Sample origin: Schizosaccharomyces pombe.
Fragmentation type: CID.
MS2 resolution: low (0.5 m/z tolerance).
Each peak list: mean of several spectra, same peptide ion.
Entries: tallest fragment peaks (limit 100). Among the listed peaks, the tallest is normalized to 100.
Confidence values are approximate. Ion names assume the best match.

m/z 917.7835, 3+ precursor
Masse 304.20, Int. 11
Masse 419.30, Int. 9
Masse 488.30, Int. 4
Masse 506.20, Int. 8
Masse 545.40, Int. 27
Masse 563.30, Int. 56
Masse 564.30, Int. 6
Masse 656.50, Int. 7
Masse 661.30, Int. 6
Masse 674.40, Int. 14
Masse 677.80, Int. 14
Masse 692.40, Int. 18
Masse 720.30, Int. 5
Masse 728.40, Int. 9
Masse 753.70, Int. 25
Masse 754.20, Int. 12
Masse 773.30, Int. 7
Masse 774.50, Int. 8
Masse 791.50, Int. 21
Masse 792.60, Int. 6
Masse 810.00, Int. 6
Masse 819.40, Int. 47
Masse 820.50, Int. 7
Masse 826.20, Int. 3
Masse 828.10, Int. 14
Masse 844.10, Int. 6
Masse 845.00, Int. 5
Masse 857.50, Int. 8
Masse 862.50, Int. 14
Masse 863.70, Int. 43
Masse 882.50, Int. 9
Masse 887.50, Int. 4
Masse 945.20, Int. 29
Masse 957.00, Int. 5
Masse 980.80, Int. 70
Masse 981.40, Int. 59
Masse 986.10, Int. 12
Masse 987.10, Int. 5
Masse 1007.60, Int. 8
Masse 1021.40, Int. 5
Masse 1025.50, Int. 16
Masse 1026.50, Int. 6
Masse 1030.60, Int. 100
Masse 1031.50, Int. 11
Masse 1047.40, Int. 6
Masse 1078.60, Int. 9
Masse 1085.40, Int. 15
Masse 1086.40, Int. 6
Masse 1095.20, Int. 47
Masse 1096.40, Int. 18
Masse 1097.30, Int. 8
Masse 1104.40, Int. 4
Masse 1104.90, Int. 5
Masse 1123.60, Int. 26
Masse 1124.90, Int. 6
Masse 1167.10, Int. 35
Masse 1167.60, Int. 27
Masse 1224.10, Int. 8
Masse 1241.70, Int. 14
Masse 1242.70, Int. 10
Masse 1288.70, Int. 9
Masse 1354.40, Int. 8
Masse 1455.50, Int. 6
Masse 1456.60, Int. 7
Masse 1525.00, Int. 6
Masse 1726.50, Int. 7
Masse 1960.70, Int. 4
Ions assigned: 304.20 is y2; 419.30 is y3; 488.30 is y4-H2O; 506.20 is y4; 545.40 is y5-H2O; 563.30 is y5; 564.30 is y5 isotope; 661.30 is b6; 674.40 is y6-H2O; 677.80 is b13++; 692.40 is y6; 728.40 is b14++; 773.30 is y7-H2O; 774.50 is y7-NH3; 791.50 is y7; 792.60 is y7 isotope; 819.40 is b16-H2O++; 857.50 is b8; 862.50 is y8; 863.70 is b17++; 980.80 is b19++; 1007.60 is y9-H2O; 1025.50 is y9; 1026.50 is y9 isotope; 1030.60 is b20++; 1078.60 is y10-H2O; 1085.40 is b10; 1086.40 is b10 isotope; 1095.20 is b21++; 1123.60 is b22++; 1167.10 is b23++; 1241.70 is b12; 1242.70 is b12 isotope
Proposed sequence: VPGYDEPVEVGVLTSIAYAVEGSDER
Estimated probability: 99%
PTMs: none | Molecular formula: C121H187N29O44 | Theoretical neutral mass: 2750.3287 Da | Share of listed intensity explained: 66% | From protein: Valine--tRNA ligase (vas2, O75005) | Order not fixed by the main ion series: V1-E6, P7-V8, E9-V10, G11-V12, S15-A17, E25-R26